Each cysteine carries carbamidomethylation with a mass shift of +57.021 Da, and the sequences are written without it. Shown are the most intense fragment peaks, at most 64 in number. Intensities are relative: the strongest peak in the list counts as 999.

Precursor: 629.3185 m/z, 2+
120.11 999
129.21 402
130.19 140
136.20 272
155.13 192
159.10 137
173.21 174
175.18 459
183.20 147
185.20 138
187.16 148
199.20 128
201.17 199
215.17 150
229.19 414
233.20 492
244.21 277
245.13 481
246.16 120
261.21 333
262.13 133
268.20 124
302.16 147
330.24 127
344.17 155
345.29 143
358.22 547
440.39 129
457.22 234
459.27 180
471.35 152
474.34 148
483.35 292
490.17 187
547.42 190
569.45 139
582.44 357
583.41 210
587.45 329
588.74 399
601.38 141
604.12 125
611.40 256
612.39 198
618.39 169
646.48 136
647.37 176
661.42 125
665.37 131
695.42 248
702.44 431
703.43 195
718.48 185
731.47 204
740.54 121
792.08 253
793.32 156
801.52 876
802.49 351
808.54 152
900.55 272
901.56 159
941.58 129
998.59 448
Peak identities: 175.18 [y1 +R] | 345.29 [y3 +VA] | 474.34 [y4 +E] | 587.45 [y5 +L] | 702.44 [y6 +D] | 801.52 [y7 +V] | 900.55 [y8 +V] | 229.19 [b2 +[+42.0106]-AD] | 358.22 [b3 +E] | 457.22 [b4 +V] | 201.17 [a2] | 330.24 [a3] | 703.43 [y6+i] | 802.49 [y7+i] | 901.56 [y8+i]
Plausible peptides:
* [+42.0106]-ADEVVDLEVAR (99%)
Molecular formula: C53H88N14O21
Precursor error: -1.9 ppm
Protein: ER membrane protein complex subunit 2 (A0A913Y3T1)
Organism: Exaiptasia diaphana
Residues whose order the peaks leave open: A1-D2, V9-A10

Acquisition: Sample organism: Exaiptasia diaphana. The sample: material: host tissue fraction (symbionts removed). Digested with trypsin. Acquisition details: instrument Orbitrap Fusion Lumos, fragmentation HCD. Fragments were measured at unit resolution, so match them within 0.5 m/z.